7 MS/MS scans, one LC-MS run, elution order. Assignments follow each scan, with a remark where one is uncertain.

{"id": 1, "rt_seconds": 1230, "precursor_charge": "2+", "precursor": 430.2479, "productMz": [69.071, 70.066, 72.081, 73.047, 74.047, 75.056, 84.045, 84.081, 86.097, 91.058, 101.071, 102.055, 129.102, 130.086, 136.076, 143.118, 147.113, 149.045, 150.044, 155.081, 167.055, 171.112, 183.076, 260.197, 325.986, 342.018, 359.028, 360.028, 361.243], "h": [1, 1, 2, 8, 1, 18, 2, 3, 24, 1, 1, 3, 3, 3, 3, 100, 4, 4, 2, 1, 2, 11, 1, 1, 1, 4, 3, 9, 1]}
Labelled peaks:
ion	m/z
y1	147.113
y2	260.197
y3	361.243
b2	171.112
y1-H2O	129.102
y1-NH3	130.086
a2	143.118
imm E-H2O	84.045
imm K-NH3	84.081
imm L/I	86.097
imm Q	101.071
imm E	102.055
Sequence: GIEAQTLK - low, 40%

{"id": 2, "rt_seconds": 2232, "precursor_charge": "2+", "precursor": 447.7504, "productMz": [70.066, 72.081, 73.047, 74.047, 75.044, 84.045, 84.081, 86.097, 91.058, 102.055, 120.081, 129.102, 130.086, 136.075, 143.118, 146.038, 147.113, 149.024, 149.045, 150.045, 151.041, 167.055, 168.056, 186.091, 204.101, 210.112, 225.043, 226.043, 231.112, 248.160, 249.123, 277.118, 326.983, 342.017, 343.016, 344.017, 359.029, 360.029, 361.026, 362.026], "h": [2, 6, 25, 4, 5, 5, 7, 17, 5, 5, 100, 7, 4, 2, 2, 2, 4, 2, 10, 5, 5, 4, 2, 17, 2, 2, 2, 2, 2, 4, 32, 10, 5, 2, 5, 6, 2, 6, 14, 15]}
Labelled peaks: none made
Sequence: no reliable match

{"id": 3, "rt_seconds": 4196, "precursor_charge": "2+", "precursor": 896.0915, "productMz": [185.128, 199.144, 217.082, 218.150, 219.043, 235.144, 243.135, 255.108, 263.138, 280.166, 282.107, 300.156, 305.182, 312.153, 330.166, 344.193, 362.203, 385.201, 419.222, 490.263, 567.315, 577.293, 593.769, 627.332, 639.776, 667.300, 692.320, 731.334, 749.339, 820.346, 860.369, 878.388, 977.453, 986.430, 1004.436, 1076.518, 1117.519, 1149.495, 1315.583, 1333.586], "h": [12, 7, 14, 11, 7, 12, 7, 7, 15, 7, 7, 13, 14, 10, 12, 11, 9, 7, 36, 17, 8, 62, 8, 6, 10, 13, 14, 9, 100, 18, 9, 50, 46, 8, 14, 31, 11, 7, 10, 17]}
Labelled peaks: none made
Sequence: unidentified

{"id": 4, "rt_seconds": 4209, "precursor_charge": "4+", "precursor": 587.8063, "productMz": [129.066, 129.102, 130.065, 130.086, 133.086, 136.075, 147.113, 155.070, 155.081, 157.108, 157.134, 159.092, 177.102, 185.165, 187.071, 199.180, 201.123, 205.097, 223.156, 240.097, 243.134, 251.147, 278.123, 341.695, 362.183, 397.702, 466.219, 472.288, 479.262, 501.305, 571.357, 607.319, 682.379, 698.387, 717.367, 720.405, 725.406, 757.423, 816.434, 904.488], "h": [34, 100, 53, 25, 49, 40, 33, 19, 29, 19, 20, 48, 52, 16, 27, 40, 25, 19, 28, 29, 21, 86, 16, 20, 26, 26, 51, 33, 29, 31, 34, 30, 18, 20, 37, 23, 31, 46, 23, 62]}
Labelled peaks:
ion	m/z
y5	717.367
y6	816.434
b2	251.147
b4	479.262
b5	607.319
b6	720.405
y1-H2O	157.108
b3-H2O	362.183
a2	223.156
imm Y	136.075
Sequence: HIEVQILGDEQGNVVHLYER - high, 90%
Matched intensity: 25%
Bonds covered: 6 of 19
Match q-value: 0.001
Source protein: Pyruvate carboxylase (pyc, A0A0B6AIT7)
Protein's organism: Priestia megaterium

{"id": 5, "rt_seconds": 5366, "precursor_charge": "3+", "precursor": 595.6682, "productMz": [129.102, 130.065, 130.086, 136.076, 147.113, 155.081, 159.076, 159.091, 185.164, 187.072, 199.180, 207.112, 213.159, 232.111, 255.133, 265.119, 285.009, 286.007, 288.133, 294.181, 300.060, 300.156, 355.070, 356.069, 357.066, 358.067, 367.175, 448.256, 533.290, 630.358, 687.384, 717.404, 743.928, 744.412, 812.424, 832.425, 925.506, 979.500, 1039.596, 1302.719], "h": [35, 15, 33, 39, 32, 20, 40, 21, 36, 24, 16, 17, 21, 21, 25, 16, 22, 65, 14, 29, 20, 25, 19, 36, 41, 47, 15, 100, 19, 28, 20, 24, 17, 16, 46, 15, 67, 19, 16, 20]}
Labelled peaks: none made
Sequence: none found

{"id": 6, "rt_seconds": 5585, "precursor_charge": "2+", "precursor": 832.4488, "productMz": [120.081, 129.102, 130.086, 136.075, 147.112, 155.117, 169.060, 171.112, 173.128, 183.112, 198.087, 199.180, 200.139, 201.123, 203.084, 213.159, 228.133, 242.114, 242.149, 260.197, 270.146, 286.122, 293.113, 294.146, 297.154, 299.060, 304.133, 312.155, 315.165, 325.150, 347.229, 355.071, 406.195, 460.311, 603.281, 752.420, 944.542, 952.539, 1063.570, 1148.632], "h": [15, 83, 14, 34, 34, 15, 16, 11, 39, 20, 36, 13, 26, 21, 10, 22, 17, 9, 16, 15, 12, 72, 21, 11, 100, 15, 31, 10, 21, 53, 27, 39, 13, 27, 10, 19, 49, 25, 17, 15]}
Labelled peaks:
ion	m/z
y1	147.112
y2	260.197
y3	347.229
y4	460.311
y6	752.420
y8	952.539
y1-H2O	129.102
y1-NH3	130.086
y9-NH3	1063.570
b2-H2O	169.060
b4-H2O	325.150
internal-LYE	406.195
imm Y	136.075
Sequence: EGGVLQQSLYEISLK - high, 90%
Matched intensity: 36%
Bonds covered: 6 of 14
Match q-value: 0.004
Source protein: Large ribosomal subunit protein bL25 (rplY, A0A0B6ALJ3)
Protein's organism: Priestia megaterium

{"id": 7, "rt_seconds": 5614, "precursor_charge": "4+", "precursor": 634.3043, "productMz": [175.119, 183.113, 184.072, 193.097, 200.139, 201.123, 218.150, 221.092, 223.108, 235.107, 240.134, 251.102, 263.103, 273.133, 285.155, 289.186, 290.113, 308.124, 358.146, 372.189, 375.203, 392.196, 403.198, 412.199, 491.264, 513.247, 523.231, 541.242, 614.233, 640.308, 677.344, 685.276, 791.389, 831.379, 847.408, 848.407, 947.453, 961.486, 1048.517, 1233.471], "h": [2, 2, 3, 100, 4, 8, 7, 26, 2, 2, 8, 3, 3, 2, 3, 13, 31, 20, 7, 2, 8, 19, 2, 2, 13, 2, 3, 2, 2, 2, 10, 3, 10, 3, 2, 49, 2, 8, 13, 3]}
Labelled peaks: none made
Sequence: no confident match

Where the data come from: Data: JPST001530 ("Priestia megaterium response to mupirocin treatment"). Source species: Priestia megaterium NBRC 15308 = ATCC 14581. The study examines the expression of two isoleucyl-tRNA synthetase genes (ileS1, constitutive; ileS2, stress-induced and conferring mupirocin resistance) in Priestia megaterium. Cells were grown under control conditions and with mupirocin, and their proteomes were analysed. Conditions of this sample: strain: NBRC 15308 (ATCC 14581). Peptides were produced with trypsin as the protease. The mass spectrometer was Q Exactive.